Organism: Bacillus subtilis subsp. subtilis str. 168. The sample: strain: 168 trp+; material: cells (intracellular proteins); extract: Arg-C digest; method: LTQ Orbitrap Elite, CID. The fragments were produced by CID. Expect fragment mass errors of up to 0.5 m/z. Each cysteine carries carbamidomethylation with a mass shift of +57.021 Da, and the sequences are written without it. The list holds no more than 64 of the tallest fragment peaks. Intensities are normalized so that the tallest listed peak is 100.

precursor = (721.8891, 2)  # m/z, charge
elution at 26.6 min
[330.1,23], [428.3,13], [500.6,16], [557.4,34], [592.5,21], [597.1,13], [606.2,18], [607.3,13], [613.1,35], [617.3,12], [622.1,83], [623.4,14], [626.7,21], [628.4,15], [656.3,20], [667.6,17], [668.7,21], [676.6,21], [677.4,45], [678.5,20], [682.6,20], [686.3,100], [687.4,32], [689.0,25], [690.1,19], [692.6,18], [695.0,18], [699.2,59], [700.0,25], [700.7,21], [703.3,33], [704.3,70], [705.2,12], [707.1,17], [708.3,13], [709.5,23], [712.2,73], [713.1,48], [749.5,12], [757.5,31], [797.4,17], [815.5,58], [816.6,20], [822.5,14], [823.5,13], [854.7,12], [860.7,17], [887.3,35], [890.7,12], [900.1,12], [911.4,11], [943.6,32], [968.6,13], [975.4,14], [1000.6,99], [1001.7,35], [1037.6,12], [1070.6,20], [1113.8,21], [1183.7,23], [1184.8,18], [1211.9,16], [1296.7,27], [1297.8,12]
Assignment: AEELGKEPSELIK
Assignment confidence: toss-up
Competing matches: AEELGKEPSEIIK (toss-up)
Matched peaks (first sequence): b(3) (330.1); y(10)++ (557.4); b(11)++ (592.5); y(11)++ (622.1); b(6) (628.4); y(6) or y(12)++ (686.3); b(7) (757.5); y(7) (815.5); y(7) isotope (816.6); y(8) (943.6); y(9) (1000.6); y(9) isotope (1001.7); b(10) (1070.6); y(10) (1113.8); b(11) (1183.7); b(11) isotope (1184.8); b(12) (1296.7); b(12) isotope (1297.8)